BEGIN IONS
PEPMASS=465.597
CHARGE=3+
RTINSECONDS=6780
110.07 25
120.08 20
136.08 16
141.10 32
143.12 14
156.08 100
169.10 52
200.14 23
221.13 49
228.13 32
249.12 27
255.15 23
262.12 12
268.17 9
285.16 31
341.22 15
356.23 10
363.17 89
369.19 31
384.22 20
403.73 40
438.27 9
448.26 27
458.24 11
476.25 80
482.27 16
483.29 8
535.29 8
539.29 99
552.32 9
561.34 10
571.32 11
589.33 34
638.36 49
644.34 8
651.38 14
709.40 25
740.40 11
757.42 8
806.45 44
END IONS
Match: TFNLIPAVGLNVH [0.99]
Formula: C65H103N17O17
Matched intensity: 93%
Backbone bonds with an ion: 11 of 12
Protein: Large ribosomal subunit protein uL4m (MRPL4, Q9BYD3)
Species: Homo sapiens
Measured neutral mass: 1393.769 Da
Stretches of unproven order: T1-F2
Peak annotations:
  110.07 imm. H
  120.08 imm. F
  141.10 int. PA-CO
  156.08 y1
  169.10 int. PA
  200.14 int. NL-CO
  221.13 a2
  228.13 int. NL
  249.12 b2
  255.15 y2
  262.12 int. FN
  268.17 int. PAV
  285.16 int. GLN
  341.22 int. NLI
  363.17 b3
  369.19 y3
  384.22 int. VGLN
  403.73 y8++
  438.27 int. NLIP
  448.26 a4
  458.24 b4-H2O
  476.25 b4
  482.27 y4
  539.29 y5
  552.32 int. PAVGLN
  561.34 a5
  571.32 b5-H2O
  589.33 b5
  638.36 y6
  709.40 y7
  740.40 b7-NH3
  757.42 b7
  806.45 y8

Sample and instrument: organism=Homo sapiens. Sample conditions: strain: A549; material: cells; treatment: TNF-alpha; extract: diGly ubiquitin remnant enrichment, SCX fractionation; method: SILAC labelling; fraction: 2. Tandem mass spectra were obtained by HCD.